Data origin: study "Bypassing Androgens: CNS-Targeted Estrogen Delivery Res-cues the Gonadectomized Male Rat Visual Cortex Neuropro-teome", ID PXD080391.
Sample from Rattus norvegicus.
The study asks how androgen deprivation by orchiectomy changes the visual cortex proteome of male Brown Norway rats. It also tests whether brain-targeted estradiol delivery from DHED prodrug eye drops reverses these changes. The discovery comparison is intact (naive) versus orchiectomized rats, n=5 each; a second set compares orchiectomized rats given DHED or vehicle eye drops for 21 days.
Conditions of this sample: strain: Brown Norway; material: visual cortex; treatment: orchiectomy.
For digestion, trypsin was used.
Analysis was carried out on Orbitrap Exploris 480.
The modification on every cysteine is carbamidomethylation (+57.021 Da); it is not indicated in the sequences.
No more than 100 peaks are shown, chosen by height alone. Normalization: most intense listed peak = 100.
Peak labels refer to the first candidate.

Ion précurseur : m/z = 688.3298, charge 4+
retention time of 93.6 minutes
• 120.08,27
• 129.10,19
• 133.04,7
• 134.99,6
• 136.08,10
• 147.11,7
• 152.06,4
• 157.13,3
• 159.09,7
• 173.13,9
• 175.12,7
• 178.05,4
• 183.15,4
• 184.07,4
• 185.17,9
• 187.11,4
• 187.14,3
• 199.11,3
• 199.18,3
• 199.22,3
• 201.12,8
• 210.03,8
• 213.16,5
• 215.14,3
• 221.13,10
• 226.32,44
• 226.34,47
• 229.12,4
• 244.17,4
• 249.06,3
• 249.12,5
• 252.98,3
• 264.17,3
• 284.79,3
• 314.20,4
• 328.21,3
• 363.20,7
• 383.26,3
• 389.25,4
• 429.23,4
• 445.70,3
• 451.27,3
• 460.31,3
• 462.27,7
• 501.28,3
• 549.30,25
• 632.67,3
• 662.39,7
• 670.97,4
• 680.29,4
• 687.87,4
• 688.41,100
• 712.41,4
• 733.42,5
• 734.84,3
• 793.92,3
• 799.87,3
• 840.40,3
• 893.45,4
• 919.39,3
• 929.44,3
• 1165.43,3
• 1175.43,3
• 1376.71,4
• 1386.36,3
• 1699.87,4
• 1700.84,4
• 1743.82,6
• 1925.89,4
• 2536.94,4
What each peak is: 120.08 (immonium F), 549.30 (y5+), 221.13 (a2+), 363.20 (y3+), 662.39 (y6+), 133.04 (immonium C(cam)), 462.27 (y4+), 175.12 (y1+), 249.12 (b2+), 733.42 (y7+), 1700.84 (y14+), 893.45 (y8+), 929.44 (b16++), 734.84 (b13++)
Suggested sequence: TFDKN[+0.9840]GDGTIDFREFICALSVTSR [low, 40%]; other [low, 60%]
Precursor neutral mass: 2749.290 Da